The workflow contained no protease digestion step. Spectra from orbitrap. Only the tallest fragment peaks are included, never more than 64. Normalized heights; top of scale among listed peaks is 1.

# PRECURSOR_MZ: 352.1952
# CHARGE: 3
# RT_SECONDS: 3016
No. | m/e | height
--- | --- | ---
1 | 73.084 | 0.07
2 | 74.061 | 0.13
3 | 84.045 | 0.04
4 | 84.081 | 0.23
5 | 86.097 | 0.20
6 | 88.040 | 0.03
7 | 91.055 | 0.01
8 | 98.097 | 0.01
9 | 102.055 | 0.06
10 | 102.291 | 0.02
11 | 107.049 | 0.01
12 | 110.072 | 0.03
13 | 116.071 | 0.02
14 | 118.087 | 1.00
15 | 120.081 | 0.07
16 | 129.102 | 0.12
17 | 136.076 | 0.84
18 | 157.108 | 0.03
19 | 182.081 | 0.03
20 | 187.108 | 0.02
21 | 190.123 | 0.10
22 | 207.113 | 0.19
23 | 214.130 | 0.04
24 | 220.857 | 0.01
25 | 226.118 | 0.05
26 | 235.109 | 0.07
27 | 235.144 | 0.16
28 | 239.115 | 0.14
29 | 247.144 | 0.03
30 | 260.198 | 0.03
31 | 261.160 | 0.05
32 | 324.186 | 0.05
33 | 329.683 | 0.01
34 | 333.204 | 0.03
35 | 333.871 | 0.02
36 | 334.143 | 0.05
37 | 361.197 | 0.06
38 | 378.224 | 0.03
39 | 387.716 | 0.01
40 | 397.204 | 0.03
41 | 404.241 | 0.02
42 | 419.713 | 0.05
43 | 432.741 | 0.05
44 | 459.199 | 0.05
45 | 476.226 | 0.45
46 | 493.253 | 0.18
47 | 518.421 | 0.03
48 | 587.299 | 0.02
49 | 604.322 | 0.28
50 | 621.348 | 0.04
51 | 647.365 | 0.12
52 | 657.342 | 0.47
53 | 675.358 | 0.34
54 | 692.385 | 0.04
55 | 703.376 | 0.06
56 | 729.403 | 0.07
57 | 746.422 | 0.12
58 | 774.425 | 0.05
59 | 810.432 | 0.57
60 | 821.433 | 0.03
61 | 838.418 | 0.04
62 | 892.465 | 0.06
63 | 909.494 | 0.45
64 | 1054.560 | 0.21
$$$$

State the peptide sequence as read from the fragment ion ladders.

A precursor at m/z 352.1952 with charge 3+ means a neutral mass of 1053.564 Da.

b ladder (N-terminus first), start = proton (1.007):
b2 214.130: +213.123 = a mass that would fit G + R, or N + V
b3 361.197: +147.067 = F
b4 476.226: +115.029 = D
b5 604.322: +128.096 = K
b6 675.358: +71.036 = A
b7 838.418: +163.060 = Y
What is left from the last b ion to MH+ less water: 198.14 = a gap consistent with V + V

That gives [gap 213.123]FDKAY[gap 198.14]; these steps do not settle the rest.

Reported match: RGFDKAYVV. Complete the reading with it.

The gap of 213.123 is RG, calculated 213.123.
The gap of 198.14 is VV, calculated 198.137.
Peptide mass: 1053.561 Da (calculated).

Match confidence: very strong
Annotation:
118.087 y1+
136.076 immonium Y
657.342 b6-H2O+
476.226 b4+
675.358 b6+
604.322 b5+
84.081 immonium K-NH3
207.113 internal-AY-CO
647.365 a6+
235.109 internal-AY
120.081 immonium F
361.197 b3+
419.713 b7++
459.199 b4-NH3+
838.418 b7+
214.130 b2+
88.040 immonium D
333.204 a3+
587.299 b5-NH3+